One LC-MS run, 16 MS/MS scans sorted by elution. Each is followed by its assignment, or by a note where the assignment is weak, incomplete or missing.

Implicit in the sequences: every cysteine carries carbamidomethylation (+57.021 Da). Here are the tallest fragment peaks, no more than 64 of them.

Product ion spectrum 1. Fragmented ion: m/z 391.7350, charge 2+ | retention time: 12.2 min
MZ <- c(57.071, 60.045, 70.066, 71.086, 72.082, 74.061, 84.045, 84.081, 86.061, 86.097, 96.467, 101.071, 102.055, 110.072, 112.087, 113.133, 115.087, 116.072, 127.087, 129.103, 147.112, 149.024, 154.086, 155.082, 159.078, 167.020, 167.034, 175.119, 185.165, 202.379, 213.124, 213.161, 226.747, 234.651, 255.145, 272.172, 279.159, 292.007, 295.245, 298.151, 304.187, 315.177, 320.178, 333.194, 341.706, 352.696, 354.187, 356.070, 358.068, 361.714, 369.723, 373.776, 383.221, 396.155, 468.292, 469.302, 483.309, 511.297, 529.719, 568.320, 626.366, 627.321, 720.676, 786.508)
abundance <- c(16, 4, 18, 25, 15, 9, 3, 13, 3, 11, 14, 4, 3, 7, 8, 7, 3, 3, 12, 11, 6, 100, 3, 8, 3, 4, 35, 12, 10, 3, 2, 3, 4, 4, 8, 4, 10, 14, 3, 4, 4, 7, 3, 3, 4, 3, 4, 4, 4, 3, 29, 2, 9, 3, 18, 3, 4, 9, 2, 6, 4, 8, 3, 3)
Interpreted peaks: immonium P = 70.066 | immonium V = 72.082 | a1 = 74.061 | immonium R-NH3 = 112.087 | b2 = 159.078 | y1 = 175.119 | y4 2+ = 234.651 | y2-NH3 = 255.145 | y2 = 272.172 | b3-NH3 = 298.151 | y5-NH3 2+ = 304.187 | b3 = 315.177 | precursor-NH3 2+ = 383.221 | y4 = 468.292 | b5 = 511.297
First choice: TGRPVPR
Chance of being right: 45%
Could also be: something else (prob. 55%)

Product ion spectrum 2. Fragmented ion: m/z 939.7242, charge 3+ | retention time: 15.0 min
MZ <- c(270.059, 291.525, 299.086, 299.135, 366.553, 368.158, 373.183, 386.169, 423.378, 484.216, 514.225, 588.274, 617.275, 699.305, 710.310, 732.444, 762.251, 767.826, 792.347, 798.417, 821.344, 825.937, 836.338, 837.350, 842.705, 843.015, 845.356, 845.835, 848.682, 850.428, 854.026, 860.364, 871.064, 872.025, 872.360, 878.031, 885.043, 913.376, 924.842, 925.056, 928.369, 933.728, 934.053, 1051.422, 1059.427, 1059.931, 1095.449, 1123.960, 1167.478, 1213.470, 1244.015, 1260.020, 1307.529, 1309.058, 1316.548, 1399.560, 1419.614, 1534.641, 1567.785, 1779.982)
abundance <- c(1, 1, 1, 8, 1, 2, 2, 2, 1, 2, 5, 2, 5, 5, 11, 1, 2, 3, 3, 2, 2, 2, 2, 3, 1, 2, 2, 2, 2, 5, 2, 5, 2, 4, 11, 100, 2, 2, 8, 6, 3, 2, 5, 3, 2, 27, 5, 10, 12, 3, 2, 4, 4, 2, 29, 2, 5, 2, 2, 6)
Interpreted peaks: no assignments
First choice: no reliable match

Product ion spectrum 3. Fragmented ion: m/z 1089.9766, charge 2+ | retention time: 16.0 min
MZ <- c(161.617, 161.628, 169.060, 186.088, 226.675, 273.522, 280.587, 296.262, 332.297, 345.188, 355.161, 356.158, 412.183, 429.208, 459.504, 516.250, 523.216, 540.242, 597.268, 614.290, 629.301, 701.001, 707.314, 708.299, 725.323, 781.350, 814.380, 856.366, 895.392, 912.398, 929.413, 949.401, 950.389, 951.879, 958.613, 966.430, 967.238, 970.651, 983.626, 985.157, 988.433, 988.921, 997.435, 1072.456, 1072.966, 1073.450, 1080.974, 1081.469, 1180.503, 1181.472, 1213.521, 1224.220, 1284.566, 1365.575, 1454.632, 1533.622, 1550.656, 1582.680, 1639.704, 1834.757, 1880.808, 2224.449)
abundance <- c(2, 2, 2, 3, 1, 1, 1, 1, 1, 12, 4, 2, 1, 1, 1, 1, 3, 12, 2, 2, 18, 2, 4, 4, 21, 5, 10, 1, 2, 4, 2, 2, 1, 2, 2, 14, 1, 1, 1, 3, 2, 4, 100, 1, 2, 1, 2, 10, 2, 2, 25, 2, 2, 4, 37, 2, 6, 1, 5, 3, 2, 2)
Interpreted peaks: no assignments
First choice: no peptide assigned

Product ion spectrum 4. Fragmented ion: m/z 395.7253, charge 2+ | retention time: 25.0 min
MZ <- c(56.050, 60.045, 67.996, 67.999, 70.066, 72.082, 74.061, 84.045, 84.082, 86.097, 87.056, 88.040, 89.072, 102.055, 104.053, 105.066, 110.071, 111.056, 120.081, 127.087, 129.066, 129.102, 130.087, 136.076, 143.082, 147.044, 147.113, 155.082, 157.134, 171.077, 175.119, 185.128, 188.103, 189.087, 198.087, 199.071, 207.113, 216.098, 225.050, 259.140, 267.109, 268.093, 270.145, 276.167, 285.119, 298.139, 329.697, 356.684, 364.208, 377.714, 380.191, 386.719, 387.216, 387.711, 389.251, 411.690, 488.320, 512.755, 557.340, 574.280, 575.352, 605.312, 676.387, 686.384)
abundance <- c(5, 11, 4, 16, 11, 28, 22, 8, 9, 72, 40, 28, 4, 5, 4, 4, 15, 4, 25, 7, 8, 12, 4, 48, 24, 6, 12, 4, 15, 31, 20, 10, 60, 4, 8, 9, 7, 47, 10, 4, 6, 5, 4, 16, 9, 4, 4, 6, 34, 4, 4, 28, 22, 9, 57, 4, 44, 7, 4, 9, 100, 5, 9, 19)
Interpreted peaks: immonium S = 60.045 | immonium V = 72.082 | immonium T = 74.061 | immonium L/I = 86.097 | a1 = 87.056 | int(TS-H2O) = 171.077 | y1 = 175.119 | a2 = 188.103 | int(TS) = 189.087 | b2-H2O = 198.087 | b2-NH3 = 199.071 | b2 = 216.098 | y2-NH3 = 259.140 | y2 = 276.167 | b3-H2O = 285.119 | y6-H2O 2+ = 329.697 | precursor-H2O 2+ = 386.719 | precursor-NH3 2+ = 387.216 | y3 = 389.251 | y4 = 488.320 | y5-H2O = 557.340 | y5 = 575.352
First choice: NTSVLTR
Chance of being right: 98%

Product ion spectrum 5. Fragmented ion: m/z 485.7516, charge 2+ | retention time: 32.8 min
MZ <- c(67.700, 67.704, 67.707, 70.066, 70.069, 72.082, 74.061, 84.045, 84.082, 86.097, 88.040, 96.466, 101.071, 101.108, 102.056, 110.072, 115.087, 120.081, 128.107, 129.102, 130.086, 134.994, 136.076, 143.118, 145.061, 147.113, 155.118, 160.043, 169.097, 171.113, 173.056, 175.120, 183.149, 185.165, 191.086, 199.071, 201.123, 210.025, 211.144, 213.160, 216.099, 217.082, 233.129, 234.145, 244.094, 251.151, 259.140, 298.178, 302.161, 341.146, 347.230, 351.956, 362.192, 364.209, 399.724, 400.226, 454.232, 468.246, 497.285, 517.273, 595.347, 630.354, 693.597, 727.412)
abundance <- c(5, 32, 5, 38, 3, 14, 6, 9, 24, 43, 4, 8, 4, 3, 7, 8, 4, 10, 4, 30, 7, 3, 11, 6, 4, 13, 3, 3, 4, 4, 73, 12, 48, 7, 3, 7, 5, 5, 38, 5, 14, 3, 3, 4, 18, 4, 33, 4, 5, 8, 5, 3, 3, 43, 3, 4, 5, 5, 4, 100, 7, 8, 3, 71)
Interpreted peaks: immonium P = 70.066 | immonium L/I = 86.097 | a1 = 88.040 | a2 = 145.061 | int(AP) = 169.097 | b2 = 173.056 | y1 = 175.120 | int(PL-CO) = 183.149 | int(PL) = 211.144 | a3 = 216.099 | b3 = 244.094 | y5 2+ = 259.140 | b4 = 341.146 | y7 2+ = 364.209 | y8 2+ = 399.724 | b5 = 454.232 | y5 = 517.273 | y6 = 630.354 | y7 = 727.412
First choice: DGAPLPASSR
Chance of being right: 70%
Could also be: something else (prob. 30%)

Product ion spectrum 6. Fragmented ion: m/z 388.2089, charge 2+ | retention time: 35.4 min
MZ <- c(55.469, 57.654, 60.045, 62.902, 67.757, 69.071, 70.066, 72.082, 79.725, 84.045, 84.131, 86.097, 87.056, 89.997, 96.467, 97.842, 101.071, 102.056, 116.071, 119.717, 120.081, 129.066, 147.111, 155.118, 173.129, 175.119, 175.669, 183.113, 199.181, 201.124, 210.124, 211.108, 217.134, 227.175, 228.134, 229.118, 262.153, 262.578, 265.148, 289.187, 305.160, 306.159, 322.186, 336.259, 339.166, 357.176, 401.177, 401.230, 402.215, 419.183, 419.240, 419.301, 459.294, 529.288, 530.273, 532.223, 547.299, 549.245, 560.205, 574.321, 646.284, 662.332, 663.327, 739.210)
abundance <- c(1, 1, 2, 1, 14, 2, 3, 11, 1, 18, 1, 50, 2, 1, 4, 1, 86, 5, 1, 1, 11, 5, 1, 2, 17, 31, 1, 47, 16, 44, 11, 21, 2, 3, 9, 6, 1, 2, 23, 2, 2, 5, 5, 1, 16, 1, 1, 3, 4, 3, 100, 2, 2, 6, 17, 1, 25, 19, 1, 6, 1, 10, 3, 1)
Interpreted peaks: no assignments
First choice: no reliable match

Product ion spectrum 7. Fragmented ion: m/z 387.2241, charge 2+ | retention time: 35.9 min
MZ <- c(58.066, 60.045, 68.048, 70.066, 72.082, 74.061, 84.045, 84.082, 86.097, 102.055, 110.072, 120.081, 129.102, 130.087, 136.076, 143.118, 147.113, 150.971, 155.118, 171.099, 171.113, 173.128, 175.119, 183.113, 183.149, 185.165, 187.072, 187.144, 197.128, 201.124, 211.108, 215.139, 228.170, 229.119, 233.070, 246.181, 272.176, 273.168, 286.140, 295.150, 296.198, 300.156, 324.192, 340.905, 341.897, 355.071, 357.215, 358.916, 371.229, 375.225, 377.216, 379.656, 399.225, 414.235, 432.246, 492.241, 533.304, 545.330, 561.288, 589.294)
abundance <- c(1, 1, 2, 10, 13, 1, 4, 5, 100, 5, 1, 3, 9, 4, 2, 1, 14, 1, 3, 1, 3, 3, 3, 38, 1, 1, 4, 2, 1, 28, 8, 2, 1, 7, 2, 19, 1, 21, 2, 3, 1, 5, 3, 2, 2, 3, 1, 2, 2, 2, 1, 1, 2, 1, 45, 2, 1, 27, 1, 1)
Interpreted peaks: immonium V = 72.082 | immonium E-H2O = 84.045 | immonium K-NH3 = 84.082 | immonium L/I = 86.097 | a1 = 102.055 | y1-H2O = 129.102 | y1-NH3 = 130.087 | int(LG-CO) = 143.118 | y1 = 147.113 | int(LG) = 171.113 | int(GE) = 187.072 | a2 = 201.124 | b2-H2O = 211.108 | y2-H2O = 228.170 | b2 = 229.119 | y2 = 246.181 | y5 2+ = 273.168 | int(GEV) = 286.140 | int(LGE) = 300.156 | b3-H2O = 324.192 | y3-H2O = 357.215 | a4 = 371.229 | y3 = 375.225 | b4 = 399.225 | y4-H2O = 414.235 | y4 = 432.246 | y5 = 545.330
First choice: EVLGEVK
Chance of being right: 90%

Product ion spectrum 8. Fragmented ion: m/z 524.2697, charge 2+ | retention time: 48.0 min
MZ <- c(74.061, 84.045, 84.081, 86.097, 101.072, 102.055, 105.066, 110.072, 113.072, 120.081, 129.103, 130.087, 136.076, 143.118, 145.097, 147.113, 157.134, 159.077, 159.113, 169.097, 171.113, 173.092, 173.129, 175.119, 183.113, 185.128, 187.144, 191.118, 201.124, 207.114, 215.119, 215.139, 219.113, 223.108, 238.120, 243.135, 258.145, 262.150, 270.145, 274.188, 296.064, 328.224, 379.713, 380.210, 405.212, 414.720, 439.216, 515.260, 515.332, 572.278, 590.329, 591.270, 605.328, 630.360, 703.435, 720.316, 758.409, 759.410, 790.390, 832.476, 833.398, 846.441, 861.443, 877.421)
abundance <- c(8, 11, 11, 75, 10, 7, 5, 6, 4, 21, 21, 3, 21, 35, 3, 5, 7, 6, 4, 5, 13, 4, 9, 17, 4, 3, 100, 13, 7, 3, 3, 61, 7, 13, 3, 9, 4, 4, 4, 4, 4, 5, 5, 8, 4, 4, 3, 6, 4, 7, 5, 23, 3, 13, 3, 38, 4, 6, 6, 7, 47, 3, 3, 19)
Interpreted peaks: immonium Q-NH3 = 84.045 | immonium L/I = 86.097 | immonium Q = 101.072 | a2 = 143.118 | b2 = 171.113 | y1 = 175.119 | b3 = 258.145 | y2 = 274.188 | y7 2+ = 439.216 | precursor-H2O 2+ = 515.260 | y4 = 515.332 | y5 = 630.360 | y6 = 790.390 | y7 = 877.421
First choice: GLSCDQLVR
Chance of being right: 75%
Could also be: something else (prob. 25%)

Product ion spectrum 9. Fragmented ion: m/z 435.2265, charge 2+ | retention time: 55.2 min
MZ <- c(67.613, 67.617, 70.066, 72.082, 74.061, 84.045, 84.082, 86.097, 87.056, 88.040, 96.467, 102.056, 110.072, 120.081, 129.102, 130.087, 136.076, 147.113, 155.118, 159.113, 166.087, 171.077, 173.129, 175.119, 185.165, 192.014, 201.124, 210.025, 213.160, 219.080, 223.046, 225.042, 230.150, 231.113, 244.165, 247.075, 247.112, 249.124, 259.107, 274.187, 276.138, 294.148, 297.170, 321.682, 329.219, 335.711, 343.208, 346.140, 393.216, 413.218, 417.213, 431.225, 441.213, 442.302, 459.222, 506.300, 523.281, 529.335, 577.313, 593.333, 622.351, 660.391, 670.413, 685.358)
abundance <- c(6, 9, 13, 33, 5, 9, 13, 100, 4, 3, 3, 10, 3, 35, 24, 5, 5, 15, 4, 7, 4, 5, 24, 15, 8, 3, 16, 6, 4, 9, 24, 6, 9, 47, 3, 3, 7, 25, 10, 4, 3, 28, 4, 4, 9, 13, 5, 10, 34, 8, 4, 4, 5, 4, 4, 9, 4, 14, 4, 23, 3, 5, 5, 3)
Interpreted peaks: immonium V = 72.082 | immonium E-H2O = 84.045 | immonium K-NH3 = 84.082 | immonium L/I = 86.097 | a1 = 102.056 | immonium F = 120.081 | y1-H2O = 129.102 | y1-NH3 = 130.087 | y1 = 147.113 | int(SL-CO) = 173.129 | int(LV-CO) = 185.165 | int(SL) = 201.124 | int(LV) = 213.160 | y2-CH4SO = 230.150 | int(VM[+15.9949]) = 247.112 | a2 = 249.124 | b2-H2O = 259.107 | y2-H2O = 276.138 | y2 = 294.148 | y5 2+ = 297.170 | y3-CH4SO = 329.219 | b3-H2O = 346.140 | y3 = 393.216 | y4-CH4SO = 442.302 | b4-H2O = 459.222 | y4 = 506.300 | y5-CH4SO = 529.335 | y5 = 593.333
First choice: EFSLVM[+15.9949]K
Chance of being right: 95%

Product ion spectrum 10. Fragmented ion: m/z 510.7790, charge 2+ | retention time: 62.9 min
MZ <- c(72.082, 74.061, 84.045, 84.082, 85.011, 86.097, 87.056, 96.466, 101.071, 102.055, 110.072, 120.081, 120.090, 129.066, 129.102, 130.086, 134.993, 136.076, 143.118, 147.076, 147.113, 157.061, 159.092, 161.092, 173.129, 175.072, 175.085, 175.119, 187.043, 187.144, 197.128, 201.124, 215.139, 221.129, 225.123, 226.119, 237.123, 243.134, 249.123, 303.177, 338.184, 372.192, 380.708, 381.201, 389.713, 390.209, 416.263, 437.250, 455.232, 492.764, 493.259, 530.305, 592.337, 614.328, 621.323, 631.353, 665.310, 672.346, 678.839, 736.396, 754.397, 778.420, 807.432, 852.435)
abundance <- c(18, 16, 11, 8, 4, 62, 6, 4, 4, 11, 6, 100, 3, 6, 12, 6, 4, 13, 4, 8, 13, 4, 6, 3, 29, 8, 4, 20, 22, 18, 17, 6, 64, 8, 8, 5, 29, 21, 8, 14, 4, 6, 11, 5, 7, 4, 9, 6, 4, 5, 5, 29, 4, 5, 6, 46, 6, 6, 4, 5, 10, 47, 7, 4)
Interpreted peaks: immonium T = 74.061 | immonium E-H2O = 84.045 | immonium L/I = 86.097 | immonium N = 87.056 | immonium Q = 101.071 | a1 = 102.055 | immonium F = 120.081 | y1 = 175.119 | a2 = 215.139 | int(FT-CO) = 221.129 | b2-H2O = 225.123 | b2 = 243.134 | int(FT) = 249.123 | y2 = 303.177 | b3-H2O = 372.192 | y6-H2O 2+ = 380.708 | y6-NH3 2+ = 381.201 | y6 2+ = 389.713 | y3 = 416.263 | y7-H2O 2+ = 437.250 | y4 = 530.305 | y5-NH3 = 614.328 | y5 = 631.353 | y6 = 778.420
First choice: ELFTNLQR
Chance of being right: 95%

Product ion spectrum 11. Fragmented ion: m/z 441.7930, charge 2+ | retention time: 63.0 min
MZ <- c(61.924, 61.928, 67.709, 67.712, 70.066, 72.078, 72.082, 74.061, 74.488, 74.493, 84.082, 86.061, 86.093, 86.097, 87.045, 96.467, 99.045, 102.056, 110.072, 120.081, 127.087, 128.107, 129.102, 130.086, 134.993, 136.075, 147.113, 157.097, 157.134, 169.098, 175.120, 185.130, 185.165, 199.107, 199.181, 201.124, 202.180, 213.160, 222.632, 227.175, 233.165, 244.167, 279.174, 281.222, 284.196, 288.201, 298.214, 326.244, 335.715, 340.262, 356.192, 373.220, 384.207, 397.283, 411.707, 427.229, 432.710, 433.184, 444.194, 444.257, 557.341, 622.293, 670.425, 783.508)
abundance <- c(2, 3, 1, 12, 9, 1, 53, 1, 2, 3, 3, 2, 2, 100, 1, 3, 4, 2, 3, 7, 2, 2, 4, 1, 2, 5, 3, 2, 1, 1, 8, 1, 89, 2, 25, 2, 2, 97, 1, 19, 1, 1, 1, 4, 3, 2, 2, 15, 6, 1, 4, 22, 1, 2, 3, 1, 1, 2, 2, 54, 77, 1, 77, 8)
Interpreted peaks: immonium P = 70.066 | immonium V = 72.082 | immonium T = 74.061 | immonium L/I = 86.097 | int(LA-CO) = 157.134 | int(AP) = 169.098 | y1 = 175.120 | int(LA) = 185.130 | a2 = 185.165 | int(PT) = 199.107 | int(LI-CO) = 199.181 | b2 = 213.160 | y4 2+ = 222.632 | int(LI) = 227.175 | y5 2+ = 279.174 | int(ILA) = 298.214 | b3 = 326.244 | y6 2+ = 335.715 | int(LIL) = 340.262 | y3-NH3 = 356.192 | y3 = 373.220 | y4-NH3 = 427.229 | y4 = 444.257 | y5 = 557.341 | y6 = 670.425 | y7 = 783.508
First choice: VLILAPTR
Chance of being right: 90%

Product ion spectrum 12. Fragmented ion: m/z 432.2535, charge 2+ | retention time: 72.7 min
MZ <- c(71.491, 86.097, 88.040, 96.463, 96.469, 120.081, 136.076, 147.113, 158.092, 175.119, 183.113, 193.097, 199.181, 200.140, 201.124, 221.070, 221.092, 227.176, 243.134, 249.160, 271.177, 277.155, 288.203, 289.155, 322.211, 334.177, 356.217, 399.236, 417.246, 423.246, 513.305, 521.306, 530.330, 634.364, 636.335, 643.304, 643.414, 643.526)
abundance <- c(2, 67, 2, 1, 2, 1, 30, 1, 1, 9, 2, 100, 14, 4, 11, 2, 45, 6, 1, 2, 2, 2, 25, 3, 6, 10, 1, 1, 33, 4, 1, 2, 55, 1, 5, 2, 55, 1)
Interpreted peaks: immonium L/I = 86.097 | immonium Y = 136.076 | y1-NH3 = 158.092 | y1 = 175.119 | a2 = 193.097 | int(II-CO) = 199.181 | b2 = 221.092 | int(II) = 227.176 | int(IE) = 243.134 | int(YI-CO) = 249.160 | y2-NH3 = 271.177 | int(YI) = 277.155 | y2 = 288.203 | y5 2+ = 322.211 | b3 = 334.177 | int(IIE) = 356.217 | y3-H2O = 399.236 | y3 = 417.246 | precursor-H2O 2+ = 423.246 | y4-NH3 = 513.305 | y4 = 530.330 | y5 = 643.414
First choice: GYIIEIR
Chance of being right: 40%
Could also be: GYLIEIR (prob. 40%); something else (prob. 20%)
The sequence fits with Ile and with Leu.

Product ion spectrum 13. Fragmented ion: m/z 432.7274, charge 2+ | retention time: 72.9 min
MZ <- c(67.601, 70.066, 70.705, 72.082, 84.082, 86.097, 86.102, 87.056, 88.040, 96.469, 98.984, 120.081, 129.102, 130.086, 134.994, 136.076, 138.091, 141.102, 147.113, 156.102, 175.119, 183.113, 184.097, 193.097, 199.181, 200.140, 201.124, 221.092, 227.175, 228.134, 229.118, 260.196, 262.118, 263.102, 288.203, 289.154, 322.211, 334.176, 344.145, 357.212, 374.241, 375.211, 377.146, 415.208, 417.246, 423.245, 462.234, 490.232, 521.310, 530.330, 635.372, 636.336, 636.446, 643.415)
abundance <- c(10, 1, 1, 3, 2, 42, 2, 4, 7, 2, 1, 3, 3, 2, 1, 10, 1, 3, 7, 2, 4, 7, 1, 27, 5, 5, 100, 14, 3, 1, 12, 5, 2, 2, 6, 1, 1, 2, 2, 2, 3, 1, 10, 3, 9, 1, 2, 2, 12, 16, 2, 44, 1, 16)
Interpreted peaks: immonium K-NH3 = 84.082 | immonium L/I = 86.097 | immonium N = 87.056 | a1 = 88.040 | immonium F = 120.081 | y1-H2O = 129.102 | y1-NH3 = 130.086 | y1 = 147.113 | int(NI-CO) = 200.140 | a2 = 201.124 | int(NI) = 228.134 | b2 = 229.118 | y2 = 260.196 | int(FN) = 262.118 | int(DF) = 263.102 | b3 = 344.145 | y3-NH3 = 357.212 | y3 = 374.241 | y6 2+ = 375.211 | int(DFN) = 377.146 | int(LDFN) = 490.232 | y4 = 521.310 | y5 = 636.336
First choice: DLDFNIK
Chance of being right: 95%

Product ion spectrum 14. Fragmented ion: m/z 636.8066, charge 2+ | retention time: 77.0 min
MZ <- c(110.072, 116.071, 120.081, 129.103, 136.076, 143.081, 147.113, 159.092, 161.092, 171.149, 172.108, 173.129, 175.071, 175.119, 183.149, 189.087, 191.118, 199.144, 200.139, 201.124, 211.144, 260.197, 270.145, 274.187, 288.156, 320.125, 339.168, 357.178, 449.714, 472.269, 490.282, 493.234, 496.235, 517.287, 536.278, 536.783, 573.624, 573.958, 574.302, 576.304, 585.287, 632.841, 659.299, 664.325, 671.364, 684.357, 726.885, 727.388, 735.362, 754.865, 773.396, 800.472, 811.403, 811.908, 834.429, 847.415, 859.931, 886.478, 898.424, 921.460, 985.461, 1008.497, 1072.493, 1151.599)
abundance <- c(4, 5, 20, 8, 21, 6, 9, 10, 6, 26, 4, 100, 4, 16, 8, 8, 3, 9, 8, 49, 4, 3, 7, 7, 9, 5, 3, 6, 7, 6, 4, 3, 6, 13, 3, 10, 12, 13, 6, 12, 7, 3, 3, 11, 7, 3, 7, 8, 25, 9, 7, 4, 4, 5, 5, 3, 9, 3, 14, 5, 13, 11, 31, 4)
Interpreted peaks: no assignments
First choice: unassigned

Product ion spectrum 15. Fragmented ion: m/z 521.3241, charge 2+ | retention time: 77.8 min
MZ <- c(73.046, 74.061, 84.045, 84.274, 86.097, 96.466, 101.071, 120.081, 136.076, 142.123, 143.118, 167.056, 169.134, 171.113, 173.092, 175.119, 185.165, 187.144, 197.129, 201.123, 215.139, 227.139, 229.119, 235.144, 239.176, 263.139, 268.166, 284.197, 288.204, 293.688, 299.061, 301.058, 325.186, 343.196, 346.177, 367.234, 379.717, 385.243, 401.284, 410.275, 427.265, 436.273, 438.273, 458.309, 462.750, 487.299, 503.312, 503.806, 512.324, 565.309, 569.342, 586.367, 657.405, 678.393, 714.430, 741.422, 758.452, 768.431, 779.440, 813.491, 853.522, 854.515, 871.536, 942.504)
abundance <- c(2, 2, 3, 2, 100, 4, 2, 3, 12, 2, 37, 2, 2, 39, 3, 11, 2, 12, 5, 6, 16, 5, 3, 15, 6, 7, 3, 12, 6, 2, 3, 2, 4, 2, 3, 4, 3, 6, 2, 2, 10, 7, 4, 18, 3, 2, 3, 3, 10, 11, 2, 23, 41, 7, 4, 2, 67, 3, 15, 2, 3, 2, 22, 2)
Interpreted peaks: no assignments
First choice: not identified

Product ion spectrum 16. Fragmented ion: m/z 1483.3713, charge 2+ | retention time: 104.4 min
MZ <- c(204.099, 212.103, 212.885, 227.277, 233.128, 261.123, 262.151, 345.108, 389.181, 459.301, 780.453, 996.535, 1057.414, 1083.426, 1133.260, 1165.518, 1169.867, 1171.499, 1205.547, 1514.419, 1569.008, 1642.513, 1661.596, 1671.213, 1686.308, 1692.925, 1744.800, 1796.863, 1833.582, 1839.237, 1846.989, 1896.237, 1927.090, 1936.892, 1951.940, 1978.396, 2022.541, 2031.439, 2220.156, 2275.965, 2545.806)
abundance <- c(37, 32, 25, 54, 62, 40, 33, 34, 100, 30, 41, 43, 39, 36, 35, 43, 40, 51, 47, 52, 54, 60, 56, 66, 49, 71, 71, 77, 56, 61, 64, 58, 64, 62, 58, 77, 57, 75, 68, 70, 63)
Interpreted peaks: no assignments
First choice: unassigned

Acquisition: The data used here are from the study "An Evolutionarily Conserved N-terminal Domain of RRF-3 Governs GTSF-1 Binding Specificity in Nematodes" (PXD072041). The study covers Caenorhabditis briggsae and Pristionchus pacificus. Conditions of this sample: material: whole animals (gravid adults); genotype: wild type; treatment: IgG control (rabbit IgG); time: adult; extract: immunoprecipitation. The protein sample was treated with trypsin for digestion. The spectra come from Q Exactive Plus, and fragmentation was by HCD.